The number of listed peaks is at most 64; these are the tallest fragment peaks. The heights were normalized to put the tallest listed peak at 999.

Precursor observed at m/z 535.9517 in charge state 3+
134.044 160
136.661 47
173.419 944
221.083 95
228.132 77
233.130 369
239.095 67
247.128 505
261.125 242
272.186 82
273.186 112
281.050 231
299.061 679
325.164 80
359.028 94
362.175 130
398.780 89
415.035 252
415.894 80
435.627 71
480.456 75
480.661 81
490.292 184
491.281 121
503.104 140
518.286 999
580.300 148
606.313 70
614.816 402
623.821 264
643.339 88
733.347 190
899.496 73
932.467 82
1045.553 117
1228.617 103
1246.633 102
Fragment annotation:
ion	m/z
y1	134.044
a2	233.130
y2	247.128
b2	261.125
b3	362.175
b10++	580.300
b11-H2O++	614.816
b11++	623.821
b6	733.347
b8	932.467
b9	1045.553
b11-H2O	1228.617
b11	1246.633
First choice: M[Oxidation]LTELEKALNSIID (prob. 99%)
Chemical formula: C69H120N16O25S
Intensity explained: 37%
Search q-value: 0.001
From protein: Protein S100-A8 (S100A8, P05109)
Position in protein: 1-14

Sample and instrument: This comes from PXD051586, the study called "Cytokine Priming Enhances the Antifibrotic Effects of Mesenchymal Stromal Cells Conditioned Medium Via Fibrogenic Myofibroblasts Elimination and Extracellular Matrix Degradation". Biological source: Homo sapiens. The peptides come from proteins digested with trypsin. Mass spectrometer used: Orbitrap Fusion.